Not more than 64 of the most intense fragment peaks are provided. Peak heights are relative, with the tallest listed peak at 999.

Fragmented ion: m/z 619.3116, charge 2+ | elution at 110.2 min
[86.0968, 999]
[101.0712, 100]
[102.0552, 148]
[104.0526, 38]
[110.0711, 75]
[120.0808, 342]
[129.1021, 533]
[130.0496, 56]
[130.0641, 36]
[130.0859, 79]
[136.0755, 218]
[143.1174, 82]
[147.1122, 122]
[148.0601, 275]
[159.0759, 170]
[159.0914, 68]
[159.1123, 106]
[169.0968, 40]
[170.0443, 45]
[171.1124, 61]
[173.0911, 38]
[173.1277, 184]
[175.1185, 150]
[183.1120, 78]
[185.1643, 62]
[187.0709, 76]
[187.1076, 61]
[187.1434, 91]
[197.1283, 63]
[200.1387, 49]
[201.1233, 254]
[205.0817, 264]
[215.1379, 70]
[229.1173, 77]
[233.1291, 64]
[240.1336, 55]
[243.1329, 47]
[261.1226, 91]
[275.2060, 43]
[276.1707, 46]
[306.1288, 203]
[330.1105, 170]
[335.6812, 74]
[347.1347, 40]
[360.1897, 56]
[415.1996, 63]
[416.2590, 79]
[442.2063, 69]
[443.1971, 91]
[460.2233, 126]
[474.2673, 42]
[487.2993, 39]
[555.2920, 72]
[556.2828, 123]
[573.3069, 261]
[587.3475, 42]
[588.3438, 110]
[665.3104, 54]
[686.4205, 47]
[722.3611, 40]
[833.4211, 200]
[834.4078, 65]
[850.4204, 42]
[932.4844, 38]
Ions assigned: 148.0601 [y1]; 205.0817 [y2]; 306.1288 [y3]; 665.3104 [y6]; 347.1347 [b3]; 460.2233 [b4]; 573.3069 [b5]; 833.4211 [b7]; 932.4844 [b8]; 130.0496 [y1-H2O]; 187.0709 [y2-H2O]; 330.1105 [b3-NH3]; 442.2063 [b4-H2O]; 443.1971 [b4-NH3]; 555.2920 [b5-H2O]; 556.2828 [b5-NH3]; 101.0712 [a1]; 159.0759 [int. TG]; 173.1277 [int. VT-CO]; 183.1120 [int. VT-H2O]; 201.1233 [int. VT]; 233.1291 [int. PY-CO]; 261.1226 [int. PY]; 360.1897 [int. PYV]; 86.0968 [Imm-L/I]; 102.0552 [Imm-E]; 104.0526 [Imm-M]; 136.0755 [Imm-Y]
Candidates, best first:
- QM[+15.9949]ALLPYVTGE: 99%
Modifications: oxidation on M2; Molecular formula: C55H88N12O18S; Theoretical neutral mass: 1236.6060 Da; Mass error: +2.1 ppm; Backbone bonds with an ion: 7 of 10; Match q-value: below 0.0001; Protein's organism: Bacillus atrophaeus; Neutral mass: 1236.609 Da; Order not shown by the fragments: Q1-A3, P6-Y7

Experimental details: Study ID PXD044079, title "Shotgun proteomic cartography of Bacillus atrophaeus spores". Sample origin: Bacillus atrophaeus ATCC 9372. Conditions of this sample: strain: ATCC 9372; material: spores; extract: SDS-PAGE single band, trypsin digest. enzyme=trypsin. Note that the instrument was Q Exactive HF.